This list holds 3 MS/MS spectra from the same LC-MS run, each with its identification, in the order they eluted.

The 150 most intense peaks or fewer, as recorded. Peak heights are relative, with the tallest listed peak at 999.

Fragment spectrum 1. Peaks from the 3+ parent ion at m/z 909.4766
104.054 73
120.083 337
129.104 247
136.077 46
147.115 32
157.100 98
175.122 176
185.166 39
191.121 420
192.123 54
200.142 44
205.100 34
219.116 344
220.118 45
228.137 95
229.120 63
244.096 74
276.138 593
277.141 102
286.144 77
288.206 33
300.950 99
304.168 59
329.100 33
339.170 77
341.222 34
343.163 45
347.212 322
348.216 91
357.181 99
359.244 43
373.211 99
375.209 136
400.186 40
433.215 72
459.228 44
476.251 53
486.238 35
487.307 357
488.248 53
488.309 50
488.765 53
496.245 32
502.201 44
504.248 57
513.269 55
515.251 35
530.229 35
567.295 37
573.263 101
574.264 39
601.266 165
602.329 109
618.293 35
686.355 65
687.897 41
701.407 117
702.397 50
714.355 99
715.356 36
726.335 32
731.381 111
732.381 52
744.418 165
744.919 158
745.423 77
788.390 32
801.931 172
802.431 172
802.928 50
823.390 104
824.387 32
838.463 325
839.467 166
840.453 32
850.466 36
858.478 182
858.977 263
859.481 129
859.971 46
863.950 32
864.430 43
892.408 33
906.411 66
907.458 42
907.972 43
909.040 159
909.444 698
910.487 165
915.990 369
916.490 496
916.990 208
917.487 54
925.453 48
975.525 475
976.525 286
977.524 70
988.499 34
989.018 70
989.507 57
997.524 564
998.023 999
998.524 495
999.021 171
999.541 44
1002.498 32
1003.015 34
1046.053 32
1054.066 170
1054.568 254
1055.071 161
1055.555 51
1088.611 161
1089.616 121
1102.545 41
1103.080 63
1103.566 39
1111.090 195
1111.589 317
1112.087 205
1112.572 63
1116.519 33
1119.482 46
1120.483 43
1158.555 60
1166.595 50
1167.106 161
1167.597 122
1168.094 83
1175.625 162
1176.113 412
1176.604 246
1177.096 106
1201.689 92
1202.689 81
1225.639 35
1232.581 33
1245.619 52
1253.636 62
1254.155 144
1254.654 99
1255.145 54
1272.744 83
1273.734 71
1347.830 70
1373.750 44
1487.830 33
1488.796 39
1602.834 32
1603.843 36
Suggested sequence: AFGVENLYDIDNTALIHHVDQALR with an M+2 precursor
Match confidence: very strong, 98%
Peaks accounted for: 998.023 y17++ iso1; 276.138 b3; 997.524 y17++; 916.490 y16++ iso1; 998.524 y17++ iso2; 975.525 y8; 191.121 a2; 915.990 y16++; 487.307 y4; 219.116 b2; 120.083 Imm-F; 838.463 y7; 347.212 a4; 1111.589 y19++ iso1; 976.525 y8 iso1; 858.977 y15++ iso1; 1054.568 y18++ iso1; 129.104 int GV-CO; 916.990 y16++ iso2; 1112.087 y19++ iso2; 1111.090 y19++; 858.478 y15++; 175.122 y1; 802.431 y14++ iso1; 801.931 y14++; 999.021 y17++ iso3; 1054.066 y18++; 839.467 y7 iso1; 744.418 y13++; 601.266 b6-NH3; 1175.625 y20++; 1167.106 y20-NH3++; 1055.071 y18++ iso2; 1088.611 y9; 744.919 y13++ iso1; 375.209 b4; 859.481 y15++ iso2; 1089.616 y9 iso1; 701.407 y6; 731.381 b7; 602.329 y5; 277.141 b3 iso1; 714.355 b7-NH3; 357.181 int ENL; 157.100 int GV; 228.137 int NL; 1201.689 y10; 348.216 a4 iso1; 1272.744 y11; 1202.689 y10 iso1; 286.144 int GVE; 339.170 int ENL-H2O; 745.423 y13++ iso2; 244.096 int EN; 433.215 int FGVE; 977.524 y8 iso2; 989.018 y17-NH3++; 229.120 int VE; 1253.636 y22++; 304.168 int FGV; 504.248 b5; 192.123 a2 iso1; 917.487 y16++ iso3; 732.381 b7 iso1; 802.928 y14++ iso2; 1166.595 y20-H2O++; 488.309 y4 iso1; 136.077 Imm-Y; 220.118 b2 iso1; 343.163 int VEN; 200.142 int NL-CO; 359.244 y3; 400.186 int GVEN; 715.356 b7-NH3 iso1; 1603.843 y14 iso1; 618.293 b6; 486.238 b5-H2O; 205.100 int FG; 1487.830 y13; 288.206 y2; 1602.834 y14

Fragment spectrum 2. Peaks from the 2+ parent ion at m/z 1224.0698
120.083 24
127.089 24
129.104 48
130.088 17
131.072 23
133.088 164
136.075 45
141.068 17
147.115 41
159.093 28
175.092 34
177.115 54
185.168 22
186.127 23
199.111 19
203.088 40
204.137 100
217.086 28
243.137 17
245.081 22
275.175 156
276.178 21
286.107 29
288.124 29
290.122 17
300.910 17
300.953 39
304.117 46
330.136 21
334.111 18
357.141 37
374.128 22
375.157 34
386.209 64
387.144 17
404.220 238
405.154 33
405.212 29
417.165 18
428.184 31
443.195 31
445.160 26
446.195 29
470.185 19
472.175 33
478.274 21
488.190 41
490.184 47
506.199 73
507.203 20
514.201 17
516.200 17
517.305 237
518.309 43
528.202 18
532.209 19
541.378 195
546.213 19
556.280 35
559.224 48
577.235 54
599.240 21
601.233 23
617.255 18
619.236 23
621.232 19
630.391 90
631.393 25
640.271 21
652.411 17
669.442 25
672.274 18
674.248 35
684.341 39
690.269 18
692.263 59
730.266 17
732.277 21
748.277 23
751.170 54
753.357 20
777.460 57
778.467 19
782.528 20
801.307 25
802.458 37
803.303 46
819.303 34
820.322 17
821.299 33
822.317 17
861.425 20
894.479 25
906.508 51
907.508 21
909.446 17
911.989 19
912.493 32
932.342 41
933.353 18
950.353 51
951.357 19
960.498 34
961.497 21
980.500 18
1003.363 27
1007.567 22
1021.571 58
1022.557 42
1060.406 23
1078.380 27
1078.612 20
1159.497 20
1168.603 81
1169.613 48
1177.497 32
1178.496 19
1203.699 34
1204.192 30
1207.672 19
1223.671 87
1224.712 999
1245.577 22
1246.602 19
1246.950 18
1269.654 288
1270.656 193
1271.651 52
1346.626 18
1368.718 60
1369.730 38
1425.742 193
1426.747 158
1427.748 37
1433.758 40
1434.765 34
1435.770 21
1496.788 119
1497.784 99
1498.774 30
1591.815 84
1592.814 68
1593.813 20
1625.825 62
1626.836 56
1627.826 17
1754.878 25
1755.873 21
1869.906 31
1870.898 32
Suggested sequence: AMSDTADEEAGVTFDEFIIEAGK with an M+1 precursor
Match confidence: very strong, 99%
Peaks accounted for: 1269.654 y11; 404.220 y4; 517.305 y5; 1425.742 y13; 1270.656 y11 iso1; 1426.747 y13 iso1; 275.175 y3; 1496.788 y14; 204.137 y2; 1497.784 y14 iso1; 630.391 y6; 1168.603 y10; 506.199 b5; 386.209 y4-H2O; 1625.825 y15; 1368.718 y12; 692.263 b7; 777.460 y7; 1626.836 y15 iso1; 577.235 b6; 1271.651 y11 iso2; 950.353 b9; 906.508 y8; 129.104 y1-H2O; 1169.613 y10 iso1; 559.224 b6-H2O; 803.303 b8-H2O; 304.117 int SDT; 518.309 y5 iso1; 932.342 b9-H2O; 147.115 y1; 488.190 b5-H2O; 203.088 b2; 1369.730 y12 iso1; 1427.748 y13 iso2; 674.248 b7-H2O; 175.092 a2; 375.157 int SDTA; 405.154 b4; 1870.898 y17 iso1; 1869.906 y17; 286.107 int SDT-H2O; 288.124 int DTA; 217.086 int DT; 445.160 int ADEE; 631.393 y6 iso1; 1754.878 y16; 120.083 Imm-F; 1060.406 b11-H2O; 186.127 y2-H2O; 245.081 int DE; 374.128 int DEE; 1755.873 y16 iso1; 330.136 int EEA; 276.178 y3 iso1; 907.508 y8 iso1; 507.203 b5 iso1; 778.467 y7 iso1; 951.357 b9 iso1; 417.165 int TADE; 334.111 int MSD; 933.353 b9-H2O iso1; 130.088 y1-NH3; 1627.826 y15 iso2; 290.122 b3; 243.137 int IE

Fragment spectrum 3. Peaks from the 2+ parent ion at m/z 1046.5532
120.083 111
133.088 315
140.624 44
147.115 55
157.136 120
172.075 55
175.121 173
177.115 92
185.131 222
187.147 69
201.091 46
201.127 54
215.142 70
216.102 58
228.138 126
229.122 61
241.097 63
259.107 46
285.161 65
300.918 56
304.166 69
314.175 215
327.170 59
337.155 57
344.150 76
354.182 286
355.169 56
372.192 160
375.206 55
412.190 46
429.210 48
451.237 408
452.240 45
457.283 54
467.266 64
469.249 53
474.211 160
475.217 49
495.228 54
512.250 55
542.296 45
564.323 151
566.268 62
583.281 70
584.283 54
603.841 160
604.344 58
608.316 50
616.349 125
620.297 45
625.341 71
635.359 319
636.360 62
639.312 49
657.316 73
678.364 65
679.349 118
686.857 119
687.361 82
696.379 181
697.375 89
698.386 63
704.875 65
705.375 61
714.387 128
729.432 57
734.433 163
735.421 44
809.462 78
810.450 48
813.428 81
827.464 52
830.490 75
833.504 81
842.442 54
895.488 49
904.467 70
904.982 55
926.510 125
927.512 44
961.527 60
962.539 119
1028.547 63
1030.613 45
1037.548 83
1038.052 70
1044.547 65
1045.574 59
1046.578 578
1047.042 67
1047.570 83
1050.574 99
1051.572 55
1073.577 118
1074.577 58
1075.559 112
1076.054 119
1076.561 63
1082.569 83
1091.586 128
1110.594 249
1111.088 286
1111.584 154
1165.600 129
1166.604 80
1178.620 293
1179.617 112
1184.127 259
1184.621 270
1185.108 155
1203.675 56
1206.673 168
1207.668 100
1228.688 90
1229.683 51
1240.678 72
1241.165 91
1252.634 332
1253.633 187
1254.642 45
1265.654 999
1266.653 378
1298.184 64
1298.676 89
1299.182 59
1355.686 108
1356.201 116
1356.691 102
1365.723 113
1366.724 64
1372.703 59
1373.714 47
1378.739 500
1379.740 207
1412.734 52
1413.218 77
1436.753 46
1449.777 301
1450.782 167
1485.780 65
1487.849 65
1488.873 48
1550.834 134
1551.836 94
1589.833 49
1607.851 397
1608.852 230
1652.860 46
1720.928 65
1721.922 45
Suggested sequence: INGSLGTAISSEEVVAIFER
Match confidence: strong, 90%
Peaks accounted for: 1265.654 y11; 1378.739 y12; 451.237 y3; 1607.851 y15; 1266.653 y11 iso1; 635.359 y5; 1449.777 y13; 1178.620 y10; 354.182 b4-H2O; 1608.852 y15 iso1; 185.131 int AI; 1379.740 y12 iso1; 696.379 b8-H2O; 175.121 y1; 1450.782 y13 iso1; 734.433 y6; 372.192 b4; 564.323 y4; 1550.834 y14; 1091.586 y9; 714.387 b8; 228.138 b2; 157.136 int AI-CO; 962.539 y8; 1073.577 y9-H2O; 1179.617 y10 iso1; 120.083 Imm-F; 1551.836 y14 iso1; 1037.548 parent-H2O++; 833.504 y7; 809.462 b9-H2O; 625.341 b7-H2O; 1038.052 parent-H2O++ iso1; 304.166 y2; 285.161 b3; 1720.928 y16; 467.266 b5-H2O; 241.097 int NGS-H2O; 636.360 y5 iso1; 229.122 int EV; 1074.577 y9-H2O iso1; 355.169 b4-NH3; 172.075 int NG; 201.127 int SL; 827.464 b9; 895.488 y17-H2O++; 1589.833 y15-H2O; 810.450 b9-NH3; 259.107 int NGS; 1721.922 y16 iso1; 452.240 y3 iso1; 542.296 b6

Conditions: Sample details: material: bacterial cells; medium: meat simulation medium; time: exponential growth phase. enzyme=trypsin. MS2 spectra: HCD, acquired on Q Exactive HF-X.